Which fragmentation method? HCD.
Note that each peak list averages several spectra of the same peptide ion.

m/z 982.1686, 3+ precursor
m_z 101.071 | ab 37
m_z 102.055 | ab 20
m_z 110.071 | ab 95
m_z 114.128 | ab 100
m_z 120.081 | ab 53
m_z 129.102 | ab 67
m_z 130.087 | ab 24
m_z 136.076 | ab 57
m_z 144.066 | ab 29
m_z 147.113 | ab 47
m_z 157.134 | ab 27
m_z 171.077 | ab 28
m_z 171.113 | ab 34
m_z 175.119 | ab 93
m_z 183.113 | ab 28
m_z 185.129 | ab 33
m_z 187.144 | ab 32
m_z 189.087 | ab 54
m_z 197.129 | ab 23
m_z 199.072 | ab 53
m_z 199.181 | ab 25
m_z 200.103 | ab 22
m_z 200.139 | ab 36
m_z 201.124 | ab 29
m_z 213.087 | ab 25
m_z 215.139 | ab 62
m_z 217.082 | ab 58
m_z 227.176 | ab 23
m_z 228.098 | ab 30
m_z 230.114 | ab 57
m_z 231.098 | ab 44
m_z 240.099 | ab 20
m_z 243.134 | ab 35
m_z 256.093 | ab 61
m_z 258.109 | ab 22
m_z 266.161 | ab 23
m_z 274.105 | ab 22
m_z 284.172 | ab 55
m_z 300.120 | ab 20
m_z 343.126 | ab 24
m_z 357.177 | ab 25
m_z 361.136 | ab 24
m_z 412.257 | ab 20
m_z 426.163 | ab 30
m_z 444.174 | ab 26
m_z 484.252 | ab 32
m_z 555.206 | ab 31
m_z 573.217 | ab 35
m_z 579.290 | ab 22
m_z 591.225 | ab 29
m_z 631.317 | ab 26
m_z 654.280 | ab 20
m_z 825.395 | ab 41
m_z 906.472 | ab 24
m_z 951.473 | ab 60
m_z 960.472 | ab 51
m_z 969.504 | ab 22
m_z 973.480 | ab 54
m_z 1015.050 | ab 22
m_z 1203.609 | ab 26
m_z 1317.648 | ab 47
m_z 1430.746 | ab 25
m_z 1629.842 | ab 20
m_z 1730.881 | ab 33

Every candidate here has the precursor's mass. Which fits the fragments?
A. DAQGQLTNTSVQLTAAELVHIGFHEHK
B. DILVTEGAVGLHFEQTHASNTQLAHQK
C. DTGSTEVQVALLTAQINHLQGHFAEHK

Candidate C: DTGSTEVQVALLTAQINHLQGHFAEHK. Per candidate, the matched b and y ions number 2 for A, 1 for B and 14 for C.

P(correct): 99%
Fragment annotation:
ion	m/z
imm(Q)	101.071
imm(E)	102.055
imm(H)	110.071
imm(F)	120.081
y1-H2O	129.102
y1-NH3	130.087
y1	147.113
a2	189.087
b2-H2O	199.072
b2	217.082
b3-H2O	256.093
y2-H2O	266.161
b3	274.105
y2	284.172
b4-H2O	343.126
internal-EVQ	357.177
b4	361.136
internal-QVAL	412.257
b5-H2O	444.174
y4	484.252
b6-H2O	573.217
b6	591.225
y5	631.317
y7	825.395
y10	1203.609
y11	1317.648
y12	1430.746
y14	1629.842
y15	1730.881